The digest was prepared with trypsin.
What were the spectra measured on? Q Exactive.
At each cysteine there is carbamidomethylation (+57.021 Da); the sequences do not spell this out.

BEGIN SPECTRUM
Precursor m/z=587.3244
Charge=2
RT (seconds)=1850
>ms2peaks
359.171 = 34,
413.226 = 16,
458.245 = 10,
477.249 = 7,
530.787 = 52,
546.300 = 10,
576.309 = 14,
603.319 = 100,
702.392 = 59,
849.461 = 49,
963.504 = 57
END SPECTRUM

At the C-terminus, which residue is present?
R (arginine).

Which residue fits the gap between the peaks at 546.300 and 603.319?
gap=57.019; residue=glycine (G); residue mass=57.021

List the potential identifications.
IPNFVGASAAAR (0.99)

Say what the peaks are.
m/z 546.300: y6
m/z 603.319: y7
m/z 702.392: y8
m/z 849.461: y9
m/z 963.504: y10
m/z 530.787: y11++
m/z 359.171: int. PNF
m/z 458.245: int. PNFV

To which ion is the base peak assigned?
The annotation at m/z 603.319 is y7, which stands for the last 7 residues (GASAAAR), charge 1+.

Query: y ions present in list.
y6, y7, y8, y9, y10 and y11.

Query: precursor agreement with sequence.
The m/z should be 587.3224 in theory, so the error is +3.4 ppm.

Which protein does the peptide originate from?
5-formyltetrahydrofolate cyclo-ligase-like protein COG0212 (COG0212, Q9SRE0), residues 119 to 130 (other genes whose proteins hold it: 1).